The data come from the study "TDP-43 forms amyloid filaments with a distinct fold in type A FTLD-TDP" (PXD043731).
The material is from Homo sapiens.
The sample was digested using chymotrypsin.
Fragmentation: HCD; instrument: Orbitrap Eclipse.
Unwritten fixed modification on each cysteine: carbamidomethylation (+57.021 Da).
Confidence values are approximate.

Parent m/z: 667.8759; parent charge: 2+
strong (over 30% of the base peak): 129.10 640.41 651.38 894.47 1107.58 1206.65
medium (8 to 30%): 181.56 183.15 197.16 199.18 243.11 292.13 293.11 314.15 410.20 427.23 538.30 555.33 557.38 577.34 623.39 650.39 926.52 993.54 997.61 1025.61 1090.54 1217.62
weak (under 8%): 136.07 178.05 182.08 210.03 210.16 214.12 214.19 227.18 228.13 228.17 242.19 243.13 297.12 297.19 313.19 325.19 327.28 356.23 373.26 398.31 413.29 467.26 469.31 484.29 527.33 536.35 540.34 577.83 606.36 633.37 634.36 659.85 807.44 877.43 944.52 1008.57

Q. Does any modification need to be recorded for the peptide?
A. No reportable modification.

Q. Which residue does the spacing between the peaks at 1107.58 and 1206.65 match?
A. A difference of 99.07 is observed; it matches valine (V), residue mass 99.07.

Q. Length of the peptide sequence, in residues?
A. It has 11 residues.

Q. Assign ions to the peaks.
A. 182.08 is y1; 807.44 is y6; 894.47 is y7; 993.54 is y8; 1107.58 is y9; 1206.65 is y10; 228.17 is b2; 1025.61 is b9; 577.34 is b10 2+; 292.13 is y2-H2O; 293.11 is y2-NH3; 877.43 is y7-NH3; 210.16 is b2-H2O; 325.19 is b3-NH3; 1008.57 is b9-NH3; 997.61 is a9; 313.19 is int VNV; 136.07 is immonium Y

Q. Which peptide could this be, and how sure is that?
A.
#1 KVNVSERLVQY (high)

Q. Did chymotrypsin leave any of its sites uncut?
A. 1: after L8.

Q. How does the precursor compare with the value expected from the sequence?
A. The calculated m/z comes out at 667.8750, for an error of +1.4 ppm.

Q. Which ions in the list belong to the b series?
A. b2, b9 and b10.

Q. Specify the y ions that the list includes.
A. y1, y6, y7, y8, y9 and y10.